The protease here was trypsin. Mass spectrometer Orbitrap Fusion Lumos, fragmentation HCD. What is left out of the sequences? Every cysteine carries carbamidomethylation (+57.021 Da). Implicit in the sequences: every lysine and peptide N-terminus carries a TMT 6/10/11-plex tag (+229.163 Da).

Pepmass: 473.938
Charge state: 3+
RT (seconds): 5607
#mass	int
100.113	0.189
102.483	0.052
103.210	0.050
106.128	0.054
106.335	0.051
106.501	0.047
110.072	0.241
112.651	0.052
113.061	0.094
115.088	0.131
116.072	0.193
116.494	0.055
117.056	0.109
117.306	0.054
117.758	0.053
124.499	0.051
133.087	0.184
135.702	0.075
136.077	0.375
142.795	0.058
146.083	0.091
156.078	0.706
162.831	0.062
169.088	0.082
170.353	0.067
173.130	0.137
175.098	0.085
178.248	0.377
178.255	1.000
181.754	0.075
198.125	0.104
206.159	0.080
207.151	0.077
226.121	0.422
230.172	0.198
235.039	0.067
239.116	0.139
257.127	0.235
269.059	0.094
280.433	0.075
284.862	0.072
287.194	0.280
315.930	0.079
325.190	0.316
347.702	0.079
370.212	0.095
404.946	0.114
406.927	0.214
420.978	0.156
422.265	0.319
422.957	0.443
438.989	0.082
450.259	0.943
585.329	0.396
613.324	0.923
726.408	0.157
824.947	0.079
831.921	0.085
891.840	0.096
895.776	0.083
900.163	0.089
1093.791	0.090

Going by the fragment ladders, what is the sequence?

The precursor ion at m/z 473.938 carries charge 3+, so its neutral mass is 1418.792 Da.

y series, C-terminal residue first, counted from water plus a proton (19.018):
y1 156.078: +137.060 = H
y2 257.127: +101.049 = T
y3 370.212: +113.085 = L/I
Last y ion to MH+: 1049.59 = a stretch of undetermined residues

b ions in order from the N-terminus, measured from a proton (1.007):
b1 287.194: +286.187 = G with the terminal +229.16
b2 450.259: +163.065 = Y
b3 613.324: +163.065 = Y
b4 726.408: +113.084 = L/I

Between the cleavages of b 726.408 and y 370.212, by the precursor mass: 324.19 = a stretch of undetermined residues

Sequence with mass gaps: GYYL{324.19}LTH. Read L as L or I.

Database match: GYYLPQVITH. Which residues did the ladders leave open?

The gap of 324.19 is PQV, calculated 324.180.
Peptide mass: 1418.776 Da (calculated).

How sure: secure
Interpreted peaks: 110.072 immonium H; 136.077 immonium Y; 156.078 y1; 198.125 internal-PQ-28; 226.121 internal-PQ; 230.172 tag ion; 239.116 y2-18; 257.127 y2; 287.194 b1; 325.190 internal-PQV; 347.702 y6^2+; 370.212 y3; 422.265 a2; 450.259 b2; 585.329 a3; 613.324 b3; 726.408 b4